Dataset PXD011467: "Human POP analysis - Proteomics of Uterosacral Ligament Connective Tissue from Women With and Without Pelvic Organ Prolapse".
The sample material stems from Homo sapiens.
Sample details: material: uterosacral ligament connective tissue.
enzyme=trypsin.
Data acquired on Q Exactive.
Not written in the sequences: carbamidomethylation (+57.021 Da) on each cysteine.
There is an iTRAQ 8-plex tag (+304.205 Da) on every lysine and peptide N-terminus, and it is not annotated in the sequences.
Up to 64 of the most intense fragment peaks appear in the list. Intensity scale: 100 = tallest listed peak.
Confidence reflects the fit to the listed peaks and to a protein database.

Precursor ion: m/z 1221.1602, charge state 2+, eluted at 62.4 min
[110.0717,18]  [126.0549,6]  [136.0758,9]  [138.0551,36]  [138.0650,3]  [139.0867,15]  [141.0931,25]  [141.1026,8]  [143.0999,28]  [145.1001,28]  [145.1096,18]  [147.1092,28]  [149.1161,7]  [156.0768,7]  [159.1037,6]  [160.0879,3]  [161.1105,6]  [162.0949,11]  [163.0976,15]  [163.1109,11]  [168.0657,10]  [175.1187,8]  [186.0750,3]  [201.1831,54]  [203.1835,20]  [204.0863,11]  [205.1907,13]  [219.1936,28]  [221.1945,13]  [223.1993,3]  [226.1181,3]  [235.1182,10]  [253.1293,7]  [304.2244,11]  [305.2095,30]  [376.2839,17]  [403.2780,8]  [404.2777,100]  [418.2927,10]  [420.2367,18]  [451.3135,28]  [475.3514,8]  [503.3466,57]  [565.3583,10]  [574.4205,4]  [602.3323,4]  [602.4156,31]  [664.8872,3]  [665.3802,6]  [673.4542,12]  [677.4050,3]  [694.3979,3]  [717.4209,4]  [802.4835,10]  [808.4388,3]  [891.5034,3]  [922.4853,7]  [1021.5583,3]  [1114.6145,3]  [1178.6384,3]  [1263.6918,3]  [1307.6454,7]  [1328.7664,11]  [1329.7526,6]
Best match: VVVAENFDEIVNNENK (prob. 0.99)
Mods: only the fixed ones
Calculated monoisotopic mass: 2440.3059 Da
Explained intensity: 37%
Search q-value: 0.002
Source protein: Protein disulfide-isomerase A3 (PDIA3, P30101)
Residues: 380-395
Protein's organism: Homo sapiens
Neutral mass: 2440.306 Da
Peak assignments: 451.3135 = y1 | 565.3583 = y2 | 694.3979 = y3 | 808.4388 = y4 | 922.4853 = y5 | 1021.5583 = y6 | 1263.6918 = y8 | 404.2777 = b1 | 503.3466 = b2 | 602.4156 = b3 | 673.4542 = b4 | 802.4835 = b5 | 1178.6384 = b8 | 376.2839 = a1 | 475.3514 = a2 | 574.4205 = a3 | 305.2095 = whole tag